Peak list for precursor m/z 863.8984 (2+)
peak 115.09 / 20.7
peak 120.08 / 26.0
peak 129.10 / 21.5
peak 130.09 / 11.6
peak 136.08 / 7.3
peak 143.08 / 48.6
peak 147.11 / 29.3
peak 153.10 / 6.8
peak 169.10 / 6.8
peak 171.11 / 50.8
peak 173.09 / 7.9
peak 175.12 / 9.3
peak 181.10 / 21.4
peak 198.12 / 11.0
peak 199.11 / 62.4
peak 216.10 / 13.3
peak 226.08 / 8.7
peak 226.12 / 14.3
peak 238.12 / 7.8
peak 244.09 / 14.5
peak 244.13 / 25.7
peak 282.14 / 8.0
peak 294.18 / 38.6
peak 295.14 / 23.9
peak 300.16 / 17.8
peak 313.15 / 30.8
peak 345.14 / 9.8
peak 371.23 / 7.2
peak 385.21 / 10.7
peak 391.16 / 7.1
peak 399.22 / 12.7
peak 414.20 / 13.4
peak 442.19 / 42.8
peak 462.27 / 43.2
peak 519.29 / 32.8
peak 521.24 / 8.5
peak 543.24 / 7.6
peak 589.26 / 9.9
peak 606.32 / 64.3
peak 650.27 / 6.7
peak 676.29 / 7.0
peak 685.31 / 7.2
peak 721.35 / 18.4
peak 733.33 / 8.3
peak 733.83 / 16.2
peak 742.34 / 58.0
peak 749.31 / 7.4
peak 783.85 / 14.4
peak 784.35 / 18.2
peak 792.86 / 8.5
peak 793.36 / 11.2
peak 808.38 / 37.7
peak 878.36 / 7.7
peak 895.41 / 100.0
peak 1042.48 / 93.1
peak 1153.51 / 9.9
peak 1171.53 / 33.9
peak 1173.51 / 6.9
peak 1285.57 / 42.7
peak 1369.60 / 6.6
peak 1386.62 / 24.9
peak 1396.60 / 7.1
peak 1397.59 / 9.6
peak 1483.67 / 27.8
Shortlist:
1) AATPTNEFSSDSGPAFK (almost certain, 99%)
Modified residues: none
Formula: C75H111N19O28
Matched intensity: 90%
Bonds covered: 14 of 16
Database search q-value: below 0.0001
Protein: Dorsal interacting protein 1, isoform B (Dlip1, M9PGR0)
Location: 135-151
Species: Drosophila melanogaster
Fragment matches: 115.09 = a2, 120.08 = immonium F, 129.10 = y1-H2O, 130.09 = y1-NH3, 143.08 = b2, 147.11 = y1, 169.10 = internal PA, 171.11 = internal TP-CO, 173.09 = internal AT, 181.10 = internal TP-H2O, 199.11 = internal TP, 216.10 = internal TN, 226.08 = internal NE-H2O, 226.12 = b3-H2O, 244.09 = internal NE, 244.13 = b3, 282.14 = internal TPT-H2O, 294.18 = y2, 295.14 = internal PTN-H2O, 300.16 = internal TPT, 313.15 = internal PTN, 345.14 = internal TNE, 391.16 = internal NEF, 414.20 = internal TPTN, 442.19 = internal PTNE, 462.27 = y4, 519.29 = y5, 589.26 = internal PTNEF, 606.32 = y6, 676.29 = internal PTNEFS, 685.31 = b7, 721.35 = y7, 733.33 = y14-H2O^2, 733.83 = y14-NH3^2, 742.34 = y14^2, 783.85 = y15-H2O^2, 784.35 = y15-NH3^2, 792.86 = y15^2, 793.36 = y15^2 13C, 808.38 = y8, 895.41 = y9, 1042.48 = y10, 1153.51 = y11-H2O, 1171.53 = y11, 1285.57 = y12, 1386.62 = y13, 1483.67 = y14

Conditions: The specimen is from Drosophila melanogaster. Digest: trypsin. The mass spectrometer used was Q Exactive, with HCD as the fragmentation method.